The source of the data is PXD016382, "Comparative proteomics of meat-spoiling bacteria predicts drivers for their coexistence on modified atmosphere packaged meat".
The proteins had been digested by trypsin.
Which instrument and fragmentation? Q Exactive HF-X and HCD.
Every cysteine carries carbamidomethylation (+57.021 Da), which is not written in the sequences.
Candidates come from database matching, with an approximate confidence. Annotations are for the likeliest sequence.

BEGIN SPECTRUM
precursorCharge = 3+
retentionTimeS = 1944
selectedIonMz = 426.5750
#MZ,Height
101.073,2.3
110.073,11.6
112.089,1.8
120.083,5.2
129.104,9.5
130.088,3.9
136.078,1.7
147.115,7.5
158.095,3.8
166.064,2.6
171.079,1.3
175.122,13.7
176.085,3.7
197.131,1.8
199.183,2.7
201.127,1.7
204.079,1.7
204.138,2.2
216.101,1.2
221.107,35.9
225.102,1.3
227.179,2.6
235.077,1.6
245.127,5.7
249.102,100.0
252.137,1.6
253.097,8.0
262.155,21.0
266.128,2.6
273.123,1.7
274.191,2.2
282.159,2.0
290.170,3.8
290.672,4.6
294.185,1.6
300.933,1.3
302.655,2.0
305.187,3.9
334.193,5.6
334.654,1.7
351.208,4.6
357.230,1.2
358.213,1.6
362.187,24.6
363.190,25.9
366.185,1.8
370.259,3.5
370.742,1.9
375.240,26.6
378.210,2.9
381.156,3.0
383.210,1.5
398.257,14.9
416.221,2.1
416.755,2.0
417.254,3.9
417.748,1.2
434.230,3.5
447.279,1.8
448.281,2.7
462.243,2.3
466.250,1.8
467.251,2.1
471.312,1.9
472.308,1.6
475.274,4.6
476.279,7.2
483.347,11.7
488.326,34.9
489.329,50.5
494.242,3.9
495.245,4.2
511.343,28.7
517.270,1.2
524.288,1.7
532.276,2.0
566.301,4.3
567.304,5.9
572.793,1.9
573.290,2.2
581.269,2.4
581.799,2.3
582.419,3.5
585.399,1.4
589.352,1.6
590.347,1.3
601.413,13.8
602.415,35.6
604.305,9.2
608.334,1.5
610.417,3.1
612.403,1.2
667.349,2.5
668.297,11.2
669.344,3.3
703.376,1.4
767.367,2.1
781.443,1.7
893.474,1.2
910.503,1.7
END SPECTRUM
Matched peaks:
147.115	y1
204.138	y2
305.187	y3
434.230	y4
581.269	y5
668.297	y6
334.654	y6²⁺
767.367	y7
398.257	b4
511.343	b5
610.417	b6
566.301	b11²⁺
129.104	y1-H2O
130.088	y1-NH3
416.221	y4-H2O
517.270	y5-CH4SO
604.305	y6-CH4SO
302.655	y6-CH4SO²⁺
703.376	y7-CH4SO
467.251	y9-H2O²⁺
370.259	a4
483.347	a5
582.419	a6
112.089	immonium R-NH3
Call: RIGALVSM[+15.9949]ETGK 90%
Modifications: oxidation on M8; Chemical formula: C53H96N16O18S; Calculated mass: 1276.6809 Da; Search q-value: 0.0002; Protein match: Large ribosomal subunit assembly factor BipA (typA, A0A1D2L7H3); Protein positions: 488-499; Species: Brochothrix thermosphacta; Precursor neutral mass: 1276.703 Da; Residues whose order the peaks leave open: R1-A4